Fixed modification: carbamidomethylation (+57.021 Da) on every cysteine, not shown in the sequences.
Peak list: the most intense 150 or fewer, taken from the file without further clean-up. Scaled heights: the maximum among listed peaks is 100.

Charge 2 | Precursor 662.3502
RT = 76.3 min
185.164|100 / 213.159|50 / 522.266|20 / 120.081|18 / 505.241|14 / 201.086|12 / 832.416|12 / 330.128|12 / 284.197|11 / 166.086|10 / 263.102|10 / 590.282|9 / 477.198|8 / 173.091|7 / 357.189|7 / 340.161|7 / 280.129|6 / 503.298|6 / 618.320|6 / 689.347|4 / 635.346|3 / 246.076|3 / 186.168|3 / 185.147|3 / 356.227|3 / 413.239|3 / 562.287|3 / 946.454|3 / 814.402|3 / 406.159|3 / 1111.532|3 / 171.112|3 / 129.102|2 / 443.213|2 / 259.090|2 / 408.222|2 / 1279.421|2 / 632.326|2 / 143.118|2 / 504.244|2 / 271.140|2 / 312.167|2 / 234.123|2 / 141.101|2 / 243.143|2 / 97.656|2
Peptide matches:
1) IVAEEFLK[+114.0429]NF (confidence 0.99)
Elemental formula: C62H94N14O18
Theoretical neutral mass: 1322.6871 Da
Precursor error: -0.9 ppm
Intensity explained: 83%
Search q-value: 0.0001
Neutral mass: 1322.686 Da
Order taken from the database: I1-V2, E5-F6
Fragment annotation:
F immonium: 120.081
internal VA-CO: 143.118
y1: 166.086
internal VA: 171.112
internal AE-CO: 173.091
a2: 185.164
a2 M+1: 186.168
internal AE: 201.086
b2: 213.159
internal EE: 259.090
y2-NH3: 263.102
y2: 280.129
b3: 284.197
internal AEE: 330.128
internal LK[+114.0429]: 356.227
internal K[+114.0429]N: 357.189
internal EEF: 406.159
b4: 413.239
internal AEEF: 477.198
internal FLK[+114.0429]: 503.298
y3-NH3: 505.241
y3: 522.266
y4-NH3: 618.320
y4: 635.346
b6: 689.347
y8: 1111.532

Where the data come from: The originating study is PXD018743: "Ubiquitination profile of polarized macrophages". The material is from Mus musculus. The proteins underwent trypsin digestion. For these measurements the instrument was Q Exactive and fragmentation was done by HCD.